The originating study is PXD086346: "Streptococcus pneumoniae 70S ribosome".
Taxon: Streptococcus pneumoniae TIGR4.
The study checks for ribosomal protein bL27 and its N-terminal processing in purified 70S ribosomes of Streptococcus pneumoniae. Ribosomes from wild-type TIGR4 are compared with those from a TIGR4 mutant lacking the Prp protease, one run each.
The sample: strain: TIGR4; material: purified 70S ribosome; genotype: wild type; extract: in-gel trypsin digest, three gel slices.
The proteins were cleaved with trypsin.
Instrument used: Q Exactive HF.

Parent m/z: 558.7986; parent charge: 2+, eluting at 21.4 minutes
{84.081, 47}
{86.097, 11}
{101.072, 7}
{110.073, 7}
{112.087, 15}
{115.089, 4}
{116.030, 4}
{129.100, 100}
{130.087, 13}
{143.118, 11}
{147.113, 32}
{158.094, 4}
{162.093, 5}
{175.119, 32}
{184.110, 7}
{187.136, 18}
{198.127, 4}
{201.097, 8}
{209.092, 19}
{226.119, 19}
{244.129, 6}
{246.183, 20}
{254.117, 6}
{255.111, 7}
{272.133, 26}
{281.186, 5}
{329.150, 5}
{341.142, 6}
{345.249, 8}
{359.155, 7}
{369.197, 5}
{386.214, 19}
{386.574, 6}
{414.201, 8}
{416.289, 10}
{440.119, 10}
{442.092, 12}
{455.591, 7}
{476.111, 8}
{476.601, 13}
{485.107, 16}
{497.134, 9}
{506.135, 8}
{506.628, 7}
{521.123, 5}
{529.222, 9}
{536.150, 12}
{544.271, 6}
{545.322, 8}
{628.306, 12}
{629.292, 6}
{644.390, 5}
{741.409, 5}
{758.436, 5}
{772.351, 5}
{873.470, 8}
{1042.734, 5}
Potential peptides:
#1 N[+0.9840]KDNVEAVVK (confident, 99%)
Chemical formula: C47H81N13O18
Monoisotopic mass: 1115.5823 Da
Mass error: +0.4 ppm
Matched intensity: 31%
Cleavages seen: 8 of 9
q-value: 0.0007
Species: Streptococcus pneumoniae
Measured neutral mass: 1115.583 Da
Marked peaks: 84.08 immonium K-NH3; 130.09 y1-NH3+; 147.11 y1+; 226.12 b2-H2O+; 244.13 b2+; 246.18 y2+; 341.14 b3-H2O+; 345.25 y3+; 359.16 b3+; 414.20 int(NVEA); 416.29 y4+; 545.32 y5+; 644.39 y6+; 741.41 y7-NH3+; 758.44 y7+; 772.35 b7+; 873.47 y8+